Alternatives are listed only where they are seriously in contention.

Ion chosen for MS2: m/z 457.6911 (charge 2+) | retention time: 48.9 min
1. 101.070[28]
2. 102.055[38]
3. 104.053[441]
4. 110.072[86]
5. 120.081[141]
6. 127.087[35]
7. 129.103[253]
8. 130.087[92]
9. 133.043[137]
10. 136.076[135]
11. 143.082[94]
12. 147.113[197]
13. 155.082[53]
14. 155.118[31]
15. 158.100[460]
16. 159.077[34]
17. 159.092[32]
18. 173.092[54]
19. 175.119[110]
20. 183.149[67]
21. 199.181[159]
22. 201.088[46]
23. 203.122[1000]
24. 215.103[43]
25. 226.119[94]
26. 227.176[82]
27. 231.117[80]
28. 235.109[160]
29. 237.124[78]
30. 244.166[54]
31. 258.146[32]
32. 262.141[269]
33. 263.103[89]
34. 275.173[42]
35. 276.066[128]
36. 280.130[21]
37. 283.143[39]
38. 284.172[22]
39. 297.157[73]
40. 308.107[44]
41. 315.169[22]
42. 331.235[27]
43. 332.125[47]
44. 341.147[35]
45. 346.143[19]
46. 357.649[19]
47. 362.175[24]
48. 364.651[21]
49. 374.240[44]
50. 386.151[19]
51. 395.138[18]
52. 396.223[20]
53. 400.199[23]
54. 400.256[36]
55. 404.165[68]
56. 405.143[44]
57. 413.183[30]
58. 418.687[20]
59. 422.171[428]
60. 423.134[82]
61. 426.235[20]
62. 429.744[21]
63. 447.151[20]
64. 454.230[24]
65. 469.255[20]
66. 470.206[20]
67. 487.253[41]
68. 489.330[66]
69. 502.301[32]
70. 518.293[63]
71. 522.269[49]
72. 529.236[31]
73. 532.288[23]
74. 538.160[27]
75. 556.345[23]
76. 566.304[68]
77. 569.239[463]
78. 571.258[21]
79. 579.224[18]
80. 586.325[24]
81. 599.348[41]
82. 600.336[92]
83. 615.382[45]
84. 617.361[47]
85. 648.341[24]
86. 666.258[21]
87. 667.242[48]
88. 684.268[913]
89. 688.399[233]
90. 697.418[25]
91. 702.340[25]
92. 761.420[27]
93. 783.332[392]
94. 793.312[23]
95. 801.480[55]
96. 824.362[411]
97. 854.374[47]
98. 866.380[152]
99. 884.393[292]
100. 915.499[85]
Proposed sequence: MVDFC(+57.02)DK (99%)
PTMs: carbamidomethylation on C5
Elemental formula: C38H59N9O13S2
Error: +0.3 ppm
Bond coverage: 6 of 6
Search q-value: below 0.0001
Protein match: Uncharacterized protein (g.24719, A0A1B6F3W6)
Fragment assignments:
y1	147.113
y2	262.141
y3	422.171
y4	569.239
y5	684.268
y6	783.332
b2	231.117
b3	346.143
y1-H2O	129.103
y1-NH3	130.087
y3-H2O	404.165
y3-NH3	405.143
y5-H2O	666.258
y5-NH3	667.242
a2	203.122
int VD	215.103
int DF-CO	235.109
int DF	263.103
int C(+57.02)D	276.066
int FC(+57.02)	308.107
int DFC(+57.02)	423.134
int DFC(+57.02)D	538.160
immonium M	104.053
immonium F	120.081
immonium C(cam)	133.043

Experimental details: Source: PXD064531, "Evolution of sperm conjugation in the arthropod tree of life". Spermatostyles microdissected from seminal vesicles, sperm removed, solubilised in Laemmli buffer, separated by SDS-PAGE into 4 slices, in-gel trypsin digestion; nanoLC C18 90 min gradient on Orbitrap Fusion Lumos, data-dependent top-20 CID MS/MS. Experimental condition: organism: Cuerna striata; material: spermatostyles (pooled from several males); extract: SDS-PAGE gel slice, in-gel tryptic digest; fraction: gel slice 2. Enzyme used for proteolysis: trypsin. Measurements were performed with Orbitrap Fusion Lumos as the instrument.